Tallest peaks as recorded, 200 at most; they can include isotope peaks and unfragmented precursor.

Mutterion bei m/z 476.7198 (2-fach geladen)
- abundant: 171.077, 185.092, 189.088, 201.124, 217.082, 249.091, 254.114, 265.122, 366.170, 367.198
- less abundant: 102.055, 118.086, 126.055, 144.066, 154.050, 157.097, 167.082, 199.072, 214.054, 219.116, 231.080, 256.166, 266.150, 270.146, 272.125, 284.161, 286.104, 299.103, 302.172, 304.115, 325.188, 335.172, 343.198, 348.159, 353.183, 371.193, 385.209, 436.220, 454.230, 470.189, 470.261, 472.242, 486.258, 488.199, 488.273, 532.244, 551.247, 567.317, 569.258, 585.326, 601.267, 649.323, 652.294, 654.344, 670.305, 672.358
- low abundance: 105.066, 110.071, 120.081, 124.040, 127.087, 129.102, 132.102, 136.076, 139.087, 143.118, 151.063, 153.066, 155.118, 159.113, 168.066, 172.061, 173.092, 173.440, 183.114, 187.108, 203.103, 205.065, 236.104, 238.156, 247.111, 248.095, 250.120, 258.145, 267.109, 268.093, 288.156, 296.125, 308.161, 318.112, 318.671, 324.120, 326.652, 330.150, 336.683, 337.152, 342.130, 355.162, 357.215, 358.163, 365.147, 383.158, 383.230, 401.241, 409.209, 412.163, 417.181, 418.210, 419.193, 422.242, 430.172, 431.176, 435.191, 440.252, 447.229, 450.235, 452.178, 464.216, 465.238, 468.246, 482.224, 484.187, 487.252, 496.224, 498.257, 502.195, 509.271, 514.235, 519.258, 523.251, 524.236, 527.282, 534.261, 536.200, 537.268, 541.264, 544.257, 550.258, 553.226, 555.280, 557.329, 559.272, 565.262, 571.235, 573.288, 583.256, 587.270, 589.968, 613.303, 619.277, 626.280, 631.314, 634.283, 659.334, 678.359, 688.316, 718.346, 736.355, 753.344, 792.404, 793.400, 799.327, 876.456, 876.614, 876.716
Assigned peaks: y1 +V (118.09); y2 +M[Oxidation] (265.12); y3 +T (366.17); y4 +V (465.24); y6 +PS (649.32); y7 +S (736.36); b2 +SE (217.08); b3 +S (304.12); b5 +PS (488.20); b6 +V (587.27); b7 +T (688.32); y2-CH4SO (201.12); y2-H2O (247.11); y3-CH4SO (302.17); y3-H2O (348.16); y4-CH4SO (401.24); y4-H2O (447.23); y5-CH4SO (488.27); y5-H2O (534.26); y6-CH4SO (585.33); y6-H2O (631.31); y7-CH4SO (672.36); y7-H2O (718.35); b2-H2O (199.07); b3-H2O (286.10); b4-H2O (383.16); b5-H2O (470.19); b6-H2O (569.26); b7-H2O (670.31); a2 (189.09); a6 (559.27); int(SPS-H2O) (254.11); int(PSV-H2O) (266.15); int(SVT-H2O) (270.15); int(SPS) (272.13); int(PSV) (284.16); int(SVT) (288.16); int(SPSV) (371.19); int(PSVT) (385.21); int(SVTM[Oxidation]) (435.19); int(PSVTM[Oxidation]) (532.24); immonium E (102.06)
Leading candidate: SESPSVTM[Oxidation]V 0.99
PTMs: oxidation on M8
Molecular formula: C38H65N9O17S
Calculated mass: 951.4219 Da
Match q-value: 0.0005
Precursor neutral mass: 951.425 Da

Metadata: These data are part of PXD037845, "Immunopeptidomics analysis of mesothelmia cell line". The specimen is from Homo sapiens. Cryomilled cells lysed in IGEPAL buffer; HLA-I complexes captured with W6/32 antibody, eluted with 10% acetic acid, RP-HPLC fractionated into 48 fractions concatenated to 10; nanoLC C18 Orbitrap Fusion DDA, HCD, no enzyme. Enzyme: none (no digestion step). These spectra were measured on Orbitrap Fusion.